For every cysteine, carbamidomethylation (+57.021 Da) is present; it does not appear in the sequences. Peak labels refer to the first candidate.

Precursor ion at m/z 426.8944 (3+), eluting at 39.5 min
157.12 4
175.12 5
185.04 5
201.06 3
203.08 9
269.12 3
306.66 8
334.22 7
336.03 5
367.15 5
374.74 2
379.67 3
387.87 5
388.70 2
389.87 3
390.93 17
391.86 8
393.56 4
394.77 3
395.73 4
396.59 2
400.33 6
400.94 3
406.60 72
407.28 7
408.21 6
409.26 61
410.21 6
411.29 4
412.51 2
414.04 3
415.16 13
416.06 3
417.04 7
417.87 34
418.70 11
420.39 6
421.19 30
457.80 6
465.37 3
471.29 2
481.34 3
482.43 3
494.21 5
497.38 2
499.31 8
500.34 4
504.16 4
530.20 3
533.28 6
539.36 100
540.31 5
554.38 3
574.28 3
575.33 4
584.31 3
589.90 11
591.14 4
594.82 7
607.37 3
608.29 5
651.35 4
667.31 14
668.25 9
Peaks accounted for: y4+ at 504.16, y5+ +Y at 667.31, y6++ +I at 390.93, b2+ +SL at 201.06, b5+ +GAA at 400.33, b6+ +V at 499.31, b7++ +I at 306.66, prec-H2O+++ at 421.19
Proposed peptides:
  SLGAAVIYNNEK [0.95]
Molecular formula: C56H91N15O19 | Monoisotopic mass: 1277.6616 Da | Mass error: -0.2 ppm | Share of listed intensity explained: 15% | Bonds covered: 5 of 11 | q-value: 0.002 | Observed mass: 1277.661 Da

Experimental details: Proteins were digested with trypsin. Precursor fragmentation: CID. MS2 resolution: low (0.5 m/z tolerance).